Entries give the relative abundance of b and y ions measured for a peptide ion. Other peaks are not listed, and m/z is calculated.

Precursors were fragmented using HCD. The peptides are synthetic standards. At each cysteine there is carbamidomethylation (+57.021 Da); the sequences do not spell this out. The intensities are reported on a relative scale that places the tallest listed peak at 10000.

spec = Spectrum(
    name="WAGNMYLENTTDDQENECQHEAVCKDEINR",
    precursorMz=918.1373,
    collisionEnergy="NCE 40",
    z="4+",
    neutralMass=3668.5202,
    peakList={531.289: (10000, "y4"), 934.441: (6865, "y7"), 1104.547: (6362, "y9"), 646.315: (4863, "y5"), 1233.589: (3745, "y10"), 175.119: (3716, "y1"), 1033.510: (3450, "y8"), 402.246: (3298, "y3"), 1370.648: (3135, "y11"), 258.124: (2673, "b2"), 774.410: (2375, "y6"), 289.162: (2014, "y2"), 685.828: (1526, "y11++"), 560.229: (1470, "b5"), 429.188: (1166, "b4"), 315.145: (1116, "b3"), 723.292: (1094, "b6"), 829.872: (1030, "y13++"), 951.415: (868, "y15++"), 1015.936: (684, "y16++"), 467.724: (627, "y7++"), 894.394: (622, "y14++"), 836.376: (584, "b7"), 1658.737: (555, "y13"), 1498.707: (482, "y12")}
)

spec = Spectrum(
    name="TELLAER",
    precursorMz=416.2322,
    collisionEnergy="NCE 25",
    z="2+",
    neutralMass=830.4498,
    peakList={601.367: (10000, "y5"), 231.098: (5264, "b2"), 488.283: (4390, "y4"), 375.199: (2607, "y3"), 344.182: (1035, "b3"), 730.409: (826, "y6"), 175.119: (570, "y1"), 304.162: (358, "y2"), 301.187: (189, "y5++"), 244.645: (114, "y4++"), 457.266: (54, "b4")}
)

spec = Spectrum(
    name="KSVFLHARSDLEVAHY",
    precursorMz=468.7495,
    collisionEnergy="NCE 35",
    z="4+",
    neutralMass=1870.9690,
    peakList={182.081: (10000, "y1"), 319.140: (3430, "y2"), 649.318: (1720, "y11++"), 580.788: (1355, "y10++"), 390.177: (1260, "y3"), 692.373: (1220, "b12++"), 433.214: (1131, "y11+++"), 779.394: (1126, "y13++"), 381.209: (972, "b10+++"), 705.860: (857, "y12++"), 489.246: (801, "y4"), 519.932: (780, "y13+++"), 581.965: (620, "y15+++"), 571.309: (618, "b10++"), 462.271: (591, "b4"), 741.907: (341, "b13++"), 461.917: (332, "b12+++"), 470.909: (303, "y12+++"), 545.270: (302, "y9++"), 618.288: (283, "y5"), 552.955: (262, "y14+++"), 575.355: (220, "b5"), 315.203: (213, "b3"), 564.306: (205, "b15+++"), 627.851: (184, "b11++"), 777.425: (168, "b14++"), 731.372: (152, "y6"), 418.903: (128, "b11+++"), 356.711: (124, "b6++"), 216.134: (86, "b2"), 245.126: (76, "y4++")}
)

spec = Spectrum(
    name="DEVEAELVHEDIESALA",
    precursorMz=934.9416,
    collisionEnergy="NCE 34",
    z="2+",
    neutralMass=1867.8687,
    peakList={245.077: (10000, "b2"), 203.139: (4331, "y2"), 344.145: (3943, "b3"), 1266.548: (3430, "b11"), 473.188: (2213, "b4"), 673.268: (1638, "b6"), 633.778: (1550, "b11++"), 1379.633: (1283, "b12"), 544.225: (1252, "b5"), 786.352: (1222, "b7"), 1022.479: (1030, "b9"), 885.420: (932, "b8"), 1151.521: (738, "b10"), 1508.675: (566, "b13"), 690.320: (449, "b12++"), 511.743: (407, "b9++"), 274.176: (291, "y3"), 984.463: (227, "y9"), 754.841: (210, "b13++"), 798.357: (204, "b14++"), 576.264: (178, "b10++"), 361.208: (170, "y4"), 1666.744: (143, "b15")}
)

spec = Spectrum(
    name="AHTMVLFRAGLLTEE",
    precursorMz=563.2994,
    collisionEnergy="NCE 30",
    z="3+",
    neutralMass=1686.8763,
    peakList={148.060: (10000, "y1"), 209.103: (8618, "b2"), 599.332: (5332, "b11++"), 310.151: (3123, "b3"), 655.874: (2603, "b12++"), 542.790: (2433, "b10++"), 540.260: (1378, "b5"), 706.398: (1242, "b13++"), 277.103: (900, "y2"), 441.191: (848, "b4"), 1197.656: (757, "b11"), 653.344: (750, "b6"), 378.151: (652, "y3"), 770.919: (610, "b14++"), 740.397: (603, "y13++"), 478.760: (473, "b8++"), 491.235: (239, "y4")}
)